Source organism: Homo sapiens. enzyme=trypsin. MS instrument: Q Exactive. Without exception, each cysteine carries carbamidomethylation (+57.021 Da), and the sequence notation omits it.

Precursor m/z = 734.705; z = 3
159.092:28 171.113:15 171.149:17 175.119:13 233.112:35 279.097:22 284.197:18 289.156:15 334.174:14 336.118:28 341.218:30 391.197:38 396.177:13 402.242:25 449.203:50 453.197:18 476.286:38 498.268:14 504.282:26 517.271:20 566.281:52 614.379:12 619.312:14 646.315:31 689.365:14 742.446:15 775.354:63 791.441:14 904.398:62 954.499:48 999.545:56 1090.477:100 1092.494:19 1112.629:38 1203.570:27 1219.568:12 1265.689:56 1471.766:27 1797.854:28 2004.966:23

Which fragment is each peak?
175.119 is y1, 402.242 is y3, 517.271 is y4, 646.315 is y5, 775.354 is y6, 904.398 is y7, 1090.477 is y8, 1203.570 is y9, 614.379 is b6, 742.446 is b7, 999.545 is b9, 1112.629 is b10, 159.092 is Imm-W

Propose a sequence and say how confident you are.
KVVSSLQQEIWEEEDLNR
Estimated probability: 0.99

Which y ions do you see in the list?
y1, y3, y4, y5, y6, y7, y8 and y9.

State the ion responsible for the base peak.
The peak at m/z 1090.477 comes from y8, that is, the last 8 residues (WEEEDLNR), charge 1+.

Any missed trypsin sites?
1 (after K1).